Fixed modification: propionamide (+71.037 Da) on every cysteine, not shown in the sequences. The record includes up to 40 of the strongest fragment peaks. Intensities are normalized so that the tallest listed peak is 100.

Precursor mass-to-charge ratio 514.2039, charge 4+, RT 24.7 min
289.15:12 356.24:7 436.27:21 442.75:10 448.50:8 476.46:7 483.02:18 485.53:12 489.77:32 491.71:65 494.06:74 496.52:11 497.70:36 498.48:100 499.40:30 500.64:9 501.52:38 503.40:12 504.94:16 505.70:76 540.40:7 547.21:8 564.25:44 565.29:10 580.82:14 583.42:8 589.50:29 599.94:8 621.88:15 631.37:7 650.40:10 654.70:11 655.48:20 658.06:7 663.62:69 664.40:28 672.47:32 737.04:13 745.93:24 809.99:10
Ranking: {"WQDYHHMDETM[Oxidation]QM[Oxidation]NR": "medium, 80%", "WQDYHHM[Oxidation]DETMQM[Oxidation]NR": "very low, 15%"}
Observed mass: 2052.786 Da
Peak annotations, assuming the first:
* 289.15 = y2
* 356.24 = y5++
* 436.27 = y3
* 497.70 = b11+++
* 540.40 = b12+++
* 547.21 = y4-NH3
* 564.25 = y4
* 565.29 = y4 iso1
* 580.82 = y13+++
* 589.50 = b13+++
* 621.88 = b9++
* 672.47 = b10++
* 745.93 = b11++
* 809.99 = b12++

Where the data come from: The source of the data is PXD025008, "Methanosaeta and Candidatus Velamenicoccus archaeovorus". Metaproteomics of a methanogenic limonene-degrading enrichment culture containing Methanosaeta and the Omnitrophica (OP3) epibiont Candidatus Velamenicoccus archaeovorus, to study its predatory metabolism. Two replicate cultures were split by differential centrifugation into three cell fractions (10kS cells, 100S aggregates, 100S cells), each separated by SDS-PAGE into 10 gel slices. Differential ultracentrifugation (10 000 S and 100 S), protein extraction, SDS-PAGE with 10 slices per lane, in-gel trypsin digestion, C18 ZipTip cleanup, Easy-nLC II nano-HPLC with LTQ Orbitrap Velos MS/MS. Conditions of this sample: run type: fraction series; organism: Methanosaeta and Candidatus Velamenicoccus archaeovorus (enrichment culture); material: cells; medium: methanogenic medium with limonene as carbon source; fraction: gel slice 10. The proteins were cleaved with trypsin. Spectra from LTQ Orbitrap Velos, fragmentation method CID. Low-resolution MS/MS; allow 0.5 m/z on fragment masses.